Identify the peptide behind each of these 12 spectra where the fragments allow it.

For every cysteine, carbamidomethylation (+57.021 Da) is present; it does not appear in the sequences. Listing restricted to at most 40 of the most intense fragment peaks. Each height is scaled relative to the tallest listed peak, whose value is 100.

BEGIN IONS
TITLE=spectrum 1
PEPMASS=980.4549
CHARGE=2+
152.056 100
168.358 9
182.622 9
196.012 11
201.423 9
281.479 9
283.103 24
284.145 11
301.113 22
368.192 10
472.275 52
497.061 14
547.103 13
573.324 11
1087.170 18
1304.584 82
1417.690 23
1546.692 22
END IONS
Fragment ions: {"b3-H2O": 283.103, "b3": 301.113, "y4": 472.275, "y5": 573.324, "y12": 1304.584, "y14": 1546.692}
Match: ENGIEIGDEDDLSTPVEK (prob. 0.90)
Elemental formula: C81H130N20O36; Cleavages seen: 5 of 17; Observed mass: 1958.895 Da; Residues the ladder does not order: E1-G3, E5-I6, G7-S13, P15-K18

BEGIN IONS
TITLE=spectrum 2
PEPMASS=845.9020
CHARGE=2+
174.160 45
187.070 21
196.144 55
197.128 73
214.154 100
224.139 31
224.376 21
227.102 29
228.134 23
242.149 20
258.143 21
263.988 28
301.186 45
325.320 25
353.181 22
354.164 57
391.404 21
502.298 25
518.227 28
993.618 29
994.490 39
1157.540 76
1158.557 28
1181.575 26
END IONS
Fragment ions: {"a2": 214.154, "b2-H2O": 224.139, "internal-NL": 228.134, "b2": 242.149, "y2-NH3": 258.143, "b3-H2O": 353.181, "b3-NH3": 354.164, "y4": 502.298, "y8": 994.490, "y9": 1157.540}
Match: QIEYYFSEENLQK (prob. 0.90)
Elemental formula: C77H111N17O26; Cleavages seen: 4 of 12; Observed mass: 1689.789 Da; Residues the ladder does not order: Q1-I2, E3-Y4, F6-E9, N10-K13

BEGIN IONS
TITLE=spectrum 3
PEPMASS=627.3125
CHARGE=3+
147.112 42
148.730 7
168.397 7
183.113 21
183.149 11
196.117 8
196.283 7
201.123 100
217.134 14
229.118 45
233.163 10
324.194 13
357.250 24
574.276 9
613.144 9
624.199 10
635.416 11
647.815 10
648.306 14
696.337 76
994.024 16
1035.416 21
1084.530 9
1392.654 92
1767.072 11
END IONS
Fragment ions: {"y1": 147.112, "a2": 201.123, "b2": 229.118, "b3-H2O": 324.194, "y3": 357.250, "y10++": 574.276, "y11++": 647.815, "y12++": 696.337, "b12": 1392.654}
Match: EVLFPFGFHCTGMPIK (prob. 0.90)
Elemental formula: C89H130N20O21S2; Cleavages seen: 7 of 15; Observed mass: 1878.916 Da; Residues the ladder does not order: E1-V2, L3-F4, G7-G12, P14-I15

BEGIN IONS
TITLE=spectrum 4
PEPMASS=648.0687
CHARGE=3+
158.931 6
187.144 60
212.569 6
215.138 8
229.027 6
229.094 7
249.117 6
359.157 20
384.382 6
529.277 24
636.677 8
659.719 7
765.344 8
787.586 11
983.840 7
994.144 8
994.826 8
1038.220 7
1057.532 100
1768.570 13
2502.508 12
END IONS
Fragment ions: none made
Match: unknown
Observed mass: 1941.184 Da

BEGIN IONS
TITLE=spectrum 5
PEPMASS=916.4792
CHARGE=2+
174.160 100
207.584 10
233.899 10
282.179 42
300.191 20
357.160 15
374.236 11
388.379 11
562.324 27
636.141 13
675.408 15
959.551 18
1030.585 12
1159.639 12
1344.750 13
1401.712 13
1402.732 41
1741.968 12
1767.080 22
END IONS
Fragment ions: {"b3-H2O": 282.179, "b3": 300.191, "y3": 374.236, "y5": 562.324, "y6": 675.408, "y9": 959.551, "y10": 1030.585, "y14": 1401.712}
Match: ISVMGGEQAANVLSTVQK (prob. 0.90)
Elemental formula: C77H134N22O27S; Cleavages seen: 7 of 17; Observed mass: 1830.944 Da; Residues the ladder does not order: I1-V3, G5-Q8, A10-V12, S14-T15, V16-K18

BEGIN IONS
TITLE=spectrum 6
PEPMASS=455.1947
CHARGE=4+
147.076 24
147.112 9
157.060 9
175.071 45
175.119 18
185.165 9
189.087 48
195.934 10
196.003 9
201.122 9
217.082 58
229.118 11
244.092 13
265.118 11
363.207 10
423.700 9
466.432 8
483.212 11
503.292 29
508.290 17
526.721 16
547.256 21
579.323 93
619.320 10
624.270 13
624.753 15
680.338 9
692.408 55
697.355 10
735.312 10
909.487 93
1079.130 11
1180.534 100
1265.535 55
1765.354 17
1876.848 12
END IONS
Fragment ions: {"a2": 147.076, "y1": 147.112, "b2-H2O": 157.060, "b2": 175.071, "b3-H2O": 244.092, "y8++": 547.256, "y12++": 735.312, "y9": 1180.534}
Match: SSSSSSDSSEERECRK (prob. 0.90)
Elemental formula: C66H112N24O34S; Cleavages seen: 5 of 15; Observed mass: 1816.750 Da; Residues the ladder does not order: S5-D7, S9-R15

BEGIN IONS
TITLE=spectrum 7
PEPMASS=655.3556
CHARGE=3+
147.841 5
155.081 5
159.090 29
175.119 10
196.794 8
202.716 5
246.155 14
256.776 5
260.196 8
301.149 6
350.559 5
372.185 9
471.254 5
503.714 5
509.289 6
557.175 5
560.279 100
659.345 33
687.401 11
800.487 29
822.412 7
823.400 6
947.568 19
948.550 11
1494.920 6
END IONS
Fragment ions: {"b2-H2O": 155.081, "y2": 260.196, "b3": 301.149, "b4": 372.185, "b5": 471.254, "y6": 687.401, "y7": 800.487}
Match: ATQAVMTNSLFLDNVVLK (prob. 0.90)
Elemental formula: C87H146N22O27S; Cleavages seen: 6 of 17; Observed mass: 1963.045 Da; Residues the ladder does not order: A1-Q3, M6-F11, D13-V16, L17-K18

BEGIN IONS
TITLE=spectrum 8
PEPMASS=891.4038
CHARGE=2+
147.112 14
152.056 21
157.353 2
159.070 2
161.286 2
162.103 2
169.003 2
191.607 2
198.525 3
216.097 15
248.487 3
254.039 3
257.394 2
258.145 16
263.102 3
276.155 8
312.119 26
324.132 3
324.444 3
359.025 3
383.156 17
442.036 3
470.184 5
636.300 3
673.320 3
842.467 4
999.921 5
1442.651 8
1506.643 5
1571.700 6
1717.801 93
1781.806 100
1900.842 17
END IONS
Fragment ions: {"y1": 147.112, "y2-H2O": 258.145, "y2": 276.155, "b3": 312.119, "b4": 383.156, "b5": 470.184, "y7-CH4SO": 842.467, "b14-CH4SO": 1442.651, "b14": 1506.643, "b15-CH4SO": 1571.700, "precursor": 1781.806}
Match: (pyro)-QEAASSFGDDRM(ox)LVEK (prob. 0.90)
Elemental formula: C74H116N20O29S; Cleavages seen: 5 of 15; Observed mass: 1780.793 Da; Residues the ladder does not order: Q1-A3, S6-V14

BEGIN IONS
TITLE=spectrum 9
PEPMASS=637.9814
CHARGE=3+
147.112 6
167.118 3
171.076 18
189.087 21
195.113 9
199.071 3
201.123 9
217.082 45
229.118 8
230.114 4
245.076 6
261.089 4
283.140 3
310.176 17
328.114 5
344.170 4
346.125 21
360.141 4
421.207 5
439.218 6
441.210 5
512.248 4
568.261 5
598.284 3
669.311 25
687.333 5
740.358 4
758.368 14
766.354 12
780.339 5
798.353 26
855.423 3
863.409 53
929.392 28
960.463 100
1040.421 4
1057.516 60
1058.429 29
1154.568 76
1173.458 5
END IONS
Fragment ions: {"y1": 147.112, "internal-PP-CO": 167.118, "internal-ES-CO": 189.087, "internal-PP": 195.113, "internal-ES-H2O": 199.071, "a2": 201.123, "internal-ES": 217.082, "b2": 229.118, "internal-SAA": 230.114, "b7-H2O": 598.284, "y7": 669.311, "b8": 687.333, "b9-H2O": 740.358, "b9": 758.368, "y8": 766.354, "b10": 855.423, "y9": 863.409, "y10": 960.463, "y11": 1057.516, "y12": 1154.568}
Match: VESAASAAAPPPPPSSSSSSK (prob. 0.90)
Elemental formula: C80H130N22O32; Cleavages seen: 9 of 20; Observed mass: 1910.922 Da; Residues the ladder does not order: V1-E2, S3-A8

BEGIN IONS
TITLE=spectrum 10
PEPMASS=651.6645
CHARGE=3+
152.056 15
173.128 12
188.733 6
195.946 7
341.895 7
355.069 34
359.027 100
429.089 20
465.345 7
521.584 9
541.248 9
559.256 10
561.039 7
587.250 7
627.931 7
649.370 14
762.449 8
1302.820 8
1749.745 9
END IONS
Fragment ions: {"y5": 649.370, "y6": 762.449}
Match: DYLCAVSPDGLIYLPTR (prob. 0.60)
Observed mass: 1951.972 Da

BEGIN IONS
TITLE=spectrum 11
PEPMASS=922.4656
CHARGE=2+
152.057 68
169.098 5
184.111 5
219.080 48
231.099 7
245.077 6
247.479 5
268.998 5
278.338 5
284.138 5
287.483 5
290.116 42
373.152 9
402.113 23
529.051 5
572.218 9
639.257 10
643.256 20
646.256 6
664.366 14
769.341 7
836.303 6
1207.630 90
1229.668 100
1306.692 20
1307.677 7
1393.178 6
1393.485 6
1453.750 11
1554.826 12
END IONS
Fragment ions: {"b2": 219.080, "b3": 290.116, "b4-H2O": 373.152, "y5": 664.366, "y11": 1207.630, "y12": 1306.692, "y14": 1554.826}
Match: M(ox)AATFVGNSTAIQELFK (prob. 0.90)
Elemental formula: C82H130N20O26S; Cleavages seen: 5 of 16; Observed mass: 1842.917 Da; Residues the ladder does not order: M1-A2, T4-F5, G7-I12, Q13-K17

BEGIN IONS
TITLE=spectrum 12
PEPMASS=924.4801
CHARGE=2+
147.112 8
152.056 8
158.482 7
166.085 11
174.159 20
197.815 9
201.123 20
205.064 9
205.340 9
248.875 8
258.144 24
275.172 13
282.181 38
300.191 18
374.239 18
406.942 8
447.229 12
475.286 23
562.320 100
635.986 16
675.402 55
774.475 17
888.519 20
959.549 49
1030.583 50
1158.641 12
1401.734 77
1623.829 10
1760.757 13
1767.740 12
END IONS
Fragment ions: {"y1": 147.112, "b2": 201.123, "internal-M(ox)G": 205.064, "y2-NH3": 258.144, "y2": 275.172, "b3-H2O": 282.181, "b3": 300.191, "y3": 374.239, "b4": 447.229, "y4": 475.286, "y5": 562.320, "y6": 675.402, "y7": 774.475, "y8": 888.519, "y9": 959.549, "y10": 1030.583, "y11": 1158.641, "y14": 1401.734}
Match: ISVM(ox)GGEQAANVLSTVQK (prob. 0.99)
Elemental formula: C77H134N22O28S; Cleavages seen: 14 of 17; Observed mass: 1846.946 Da; Residues the ladder does not order: I1-S2, G5-E7

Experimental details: The sample material stems from Caenorhabditis elegans. RNA pulldown study to find proteins that read 5-methylcytosine (m5C) and its oxidised derivatives (hm5C, hm5Cm, f5C) in C. elegans. Biotinylated RNA baits carrying modified cytosines in single-strand, double-strand and loop contexts were incubated with whole-worm lysates from gravid adults, with beads-only and unmodified-C baits as controls, in biological triplicate. Whole-worm lysate pulldown with biotinylated modified RNA baits; TCEP reduction, iodoacetamide alkylation, Lys-C/trypsin digestion, C18 desalting; nano RP-LC (50 cm EASY-Spray C18, 4 h gradient) on Q Exactive, DDA top-15 HCD; MaxQuant, iBAQ. enzyme=trypsin. Analysis was carried out on Q Exactive. Fragments with a clear isotope pattern were recalculated as singly charged ions.